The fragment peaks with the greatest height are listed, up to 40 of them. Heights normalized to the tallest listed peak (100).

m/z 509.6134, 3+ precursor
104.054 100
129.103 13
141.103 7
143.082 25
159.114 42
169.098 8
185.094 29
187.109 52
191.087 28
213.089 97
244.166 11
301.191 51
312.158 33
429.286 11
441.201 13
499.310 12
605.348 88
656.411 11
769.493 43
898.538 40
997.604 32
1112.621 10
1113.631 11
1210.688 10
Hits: {"VSMPDVELNLKGPK": "near certain"}
Formula: C67H115N17O21S
Theoretical neutral mass: 1525.8174 Da
Precursor error: +0.6 ppm
Matched intensity: 91%
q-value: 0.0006
Protein match: AHNAK nucleoprotein (Ahnak, E9Q616)
Position in protein: 3143-3156
Residues whose order the peaks leave open: V1-S2, N9-L10, P13-K14
Interpreted peaks: 104.054 (imm. M), 129.103 (y1-H2O), 159.114 (a2), 169.098 (b2-H2O), 185.094 (PD-CO internal), 187.109 (b2), 213.089 (PD internal), 244.166 (y2), 301.191 (y3), 312.158 (PDV internal), 429.286 (y4), 441.201 (PDVE internal), 499.310 (y9^2+), 605.348 (y11^2+), 656.411 (y6), 769.493 (y7), 898.538 (y8), 997.604 (y9), 1112.621 (y10), 1113.631 (y10 isotope)

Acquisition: Source species: Mus musculus. The study identifies proteins bound to the chaperone Hsc70 in mouse embryonic fibroblasts carrying oncogenic K-Ras G12V, in cells with altered autophagy. Hsc70 complexes were co-immunoprecipitated and analysed by quantitative nano-LC-MS/MS. Four sample groups were each run in triplicate. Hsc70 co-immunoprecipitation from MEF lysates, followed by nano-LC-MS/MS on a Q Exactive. Recorded for this sample: strain: mouse embryonic fibroblasts, K-Ras G12V; material: cells; extract: Hsc70 co-immunoprecipitation. The digestion used trypsin. These spectra were measured on Q Exactive.